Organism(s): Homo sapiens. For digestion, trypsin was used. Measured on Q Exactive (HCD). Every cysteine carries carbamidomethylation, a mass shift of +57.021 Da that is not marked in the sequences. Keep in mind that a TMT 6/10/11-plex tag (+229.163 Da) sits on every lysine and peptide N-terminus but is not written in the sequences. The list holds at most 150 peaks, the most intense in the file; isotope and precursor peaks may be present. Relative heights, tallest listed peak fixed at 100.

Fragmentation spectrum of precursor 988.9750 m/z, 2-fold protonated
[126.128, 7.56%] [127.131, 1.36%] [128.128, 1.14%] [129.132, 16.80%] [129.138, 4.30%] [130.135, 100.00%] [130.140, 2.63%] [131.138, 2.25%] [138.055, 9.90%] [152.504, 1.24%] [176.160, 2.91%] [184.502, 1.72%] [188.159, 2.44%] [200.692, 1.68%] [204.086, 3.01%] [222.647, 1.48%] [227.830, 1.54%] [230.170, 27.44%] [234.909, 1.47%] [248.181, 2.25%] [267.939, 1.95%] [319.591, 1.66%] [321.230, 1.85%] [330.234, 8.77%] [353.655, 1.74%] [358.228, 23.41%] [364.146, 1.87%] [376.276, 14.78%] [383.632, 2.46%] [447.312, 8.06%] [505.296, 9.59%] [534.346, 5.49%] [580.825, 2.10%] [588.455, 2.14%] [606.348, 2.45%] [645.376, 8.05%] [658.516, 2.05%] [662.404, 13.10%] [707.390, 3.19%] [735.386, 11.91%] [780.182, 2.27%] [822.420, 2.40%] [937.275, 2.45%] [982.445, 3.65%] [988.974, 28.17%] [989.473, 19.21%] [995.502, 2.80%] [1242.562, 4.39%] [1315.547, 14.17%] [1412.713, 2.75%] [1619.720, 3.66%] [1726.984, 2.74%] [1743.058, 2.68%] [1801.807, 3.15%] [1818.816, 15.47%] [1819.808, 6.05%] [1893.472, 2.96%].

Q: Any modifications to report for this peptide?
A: No, none to report.

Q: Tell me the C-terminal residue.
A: Lysine, written K.

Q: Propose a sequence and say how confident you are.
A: {"QFTESCSMDQSAK": "almost certain, 99%"}

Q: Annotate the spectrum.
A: reporter (126.128), reporter (127.131), reporter (128.128), reporter (129.132), reporter (129.138), reporter (130.135), reporter (130.140), reporter (131.138), cleaved tag (230.170), a1 (330.234), b1 (358.228), y1 (376.276), y2 (447.312), b2 (505.296), y3 (534.346), b3 (606.348), y4-NH3 (645.376), y4 (662.404), a4 (707.390), b4 (735.386), b5 (822.420), b6 (982.445), precursor++ (988.974), precursor++ iso1 (989.473), y7 (995.502), y9 (1242.562), b9 (1315.547), y12 (1619.720)

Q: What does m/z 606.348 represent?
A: Ion: b3. m/z: 606.348. Corresponds to the first 3 residues (QFT), charge 1+.